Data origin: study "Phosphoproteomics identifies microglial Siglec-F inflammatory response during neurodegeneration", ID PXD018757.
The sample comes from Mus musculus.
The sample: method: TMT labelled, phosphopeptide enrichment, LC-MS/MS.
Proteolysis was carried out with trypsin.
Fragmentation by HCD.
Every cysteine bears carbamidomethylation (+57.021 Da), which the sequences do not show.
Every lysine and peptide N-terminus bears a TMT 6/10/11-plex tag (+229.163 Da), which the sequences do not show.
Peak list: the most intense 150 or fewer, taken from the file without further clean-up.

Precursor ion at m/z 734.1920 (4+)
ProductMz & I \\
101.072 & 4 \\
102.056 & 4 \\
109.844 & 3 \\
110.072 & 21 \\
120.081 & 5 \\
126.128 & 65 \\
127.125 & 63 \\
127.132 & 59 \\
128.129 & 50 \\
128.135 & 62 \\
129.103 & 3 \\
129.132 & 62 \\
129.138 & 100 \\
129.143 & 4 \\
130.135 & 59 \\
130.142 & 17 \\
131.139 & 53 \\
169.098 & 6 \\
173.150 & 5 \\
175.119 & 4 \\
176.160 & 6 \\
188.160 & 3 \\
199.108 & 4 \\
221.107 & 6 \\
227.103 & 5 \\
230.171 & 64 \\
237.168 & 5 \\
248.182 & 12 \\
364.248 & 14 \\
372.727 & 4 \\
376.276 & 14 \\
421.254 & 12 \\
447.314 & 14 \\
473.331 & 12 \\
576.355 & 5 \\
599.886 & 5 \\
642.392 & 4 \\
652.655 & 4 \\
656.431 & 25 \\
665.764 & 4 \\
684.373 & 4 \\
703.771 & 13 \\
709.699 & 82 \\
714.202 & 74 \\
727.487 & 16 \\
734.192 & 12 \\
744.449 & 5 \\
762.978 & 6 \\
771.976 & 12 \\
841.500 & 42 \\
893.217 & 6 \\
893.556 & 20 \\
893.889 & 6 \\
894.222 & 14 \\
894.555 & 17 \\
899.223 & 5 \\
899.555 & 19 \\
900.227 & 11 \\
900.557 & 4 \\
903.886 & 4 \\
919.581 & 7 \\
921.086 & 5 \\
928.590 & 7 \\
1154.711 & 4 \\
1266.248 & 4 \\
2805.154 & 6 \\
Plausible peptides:
#1 AKS[Phospho]PVKEDIKPPAEAK (confidence 99%)
Modifications: phosphorylation on S3 | Monoisotopic mass: 2932.7377 Da | Mass error: +0.4 ppm | Protein match: Neurofilament heavy polypeptide (Nefh, P19246) | Residues whose order the peaks leave open: A1-S3, P4-D8, P12-A13
Peak labels:
129.14: reporter ion
709.70: parent-98(4+)
126.13: reporter ion
230.17: whole tag
127.13: reporter ion
128.14: reporter ion
129.13: reporter ion
127.13: reporter ion
130.14: reporter ion
131.14: reporter ion
128.13: reporter ion
841.50: y6
656.43: y8(2+)
130.14: reporter ion
727.49: b3-98
364.25: b3-98(2+)
376.28: y1
447.31: y2
703.77: y13(3+)
734.19: parent(4+)
421.25: y6(2+)
762.98: b8-98(2+)
744.45: y5
576.36: y3
599.89: y7(2+)
102.06: imm E
372.73: y5(2+)
129.14: reporter ion